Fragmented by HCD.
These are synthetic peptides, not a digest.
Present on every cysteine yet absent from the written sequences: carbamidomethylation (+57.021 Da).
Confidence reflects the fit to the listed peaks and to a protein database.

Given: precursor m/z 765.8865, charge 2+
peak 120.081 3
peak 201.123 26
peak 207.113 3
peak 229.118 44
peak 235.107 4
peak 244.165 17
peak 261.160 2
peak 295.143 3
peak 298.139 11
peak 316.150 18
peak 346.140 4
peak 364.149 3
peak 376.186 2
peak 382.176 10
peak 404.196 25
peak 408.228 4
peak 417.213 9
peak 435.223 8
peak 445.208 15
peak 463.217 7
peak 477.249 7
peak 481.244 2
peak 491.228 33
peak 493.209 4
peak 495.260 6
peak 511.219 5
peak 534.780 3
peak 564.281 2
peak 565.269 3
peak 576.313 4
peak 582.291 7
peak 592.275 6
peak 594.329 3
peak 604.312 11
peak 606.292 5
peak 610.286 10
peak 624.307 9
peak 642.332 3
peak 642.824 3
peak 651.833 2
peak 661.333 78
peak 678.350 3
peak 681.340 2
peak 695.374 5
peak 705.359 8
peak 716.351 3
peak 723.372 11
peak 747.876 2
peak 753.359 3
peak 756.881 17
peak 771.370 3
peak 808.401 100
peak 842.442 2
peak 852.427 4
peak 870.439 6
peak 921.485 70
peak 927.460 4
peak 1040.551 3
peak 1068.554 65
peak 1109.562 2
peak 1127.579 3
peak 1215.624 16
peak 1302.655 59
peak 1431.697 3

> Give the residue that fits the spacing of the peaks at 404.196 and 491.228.
Gap 87.032: serine (S), residue mass 87.032.

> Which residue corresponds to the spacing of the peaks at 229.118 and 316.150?
The gap comes to 87.032. The residue that fits is serine (S), residue mass 87.032.

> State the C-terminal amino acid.
K (lysine).

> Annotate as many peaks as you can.
y2 (244.165), y3 (404.196), y4 (491.228), y5 (604.312), y6 (661.333), y7 (808.401), y8 (921.485), y9 (1068.554), y9(2+) (534.780), y10 (1215.624), y11 (1302.655), y11(2+) (651.833), y12 (1431.697), y12(2+) (716.351), b2 (229.118), b3 (316.150), b4 (463.217), b5 (610.286), b6 (723.372), b7 (870.439), b8 (927.460), b9 (1040.551), b10 (1127.579), y11-H2O(2+) (642.824), b3-H2O (298.139), b4-H2O (445.208), b5-H2O (592.275), b6-H2O (705.359), b7-H2O (852.427), b10-H2O (1109.562), a2 (201.123), a4 (435.223), a5 (582.291), a6 (695.374), a7 (842.442), precursor-H2O(2+) (756.881), SF-CO internal (207.113), SF internal (235.107), FL internal (261.160), FF internal (295.143), ESF-H2O internal (346.140), ESF internal (364.149), SFF internal (382.176), FFL internal (408.228), SFFL internal (495.260), ESFF internal (511.219), imm. F (120.081)

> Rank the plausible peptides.
VESFFLFGISCPK (0.99)

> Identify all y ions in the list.
y2, y3, y4, y5, y6, y7, y8, y9, y10, y11 and y12.

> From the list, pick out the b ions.
b2, b3, b4, b5, b6, b7, b8, b9 and b10.

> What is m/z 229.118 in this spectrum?
Ion b2 is the peak at m/z 229.118: the first 2 residues (VE), charge 1+.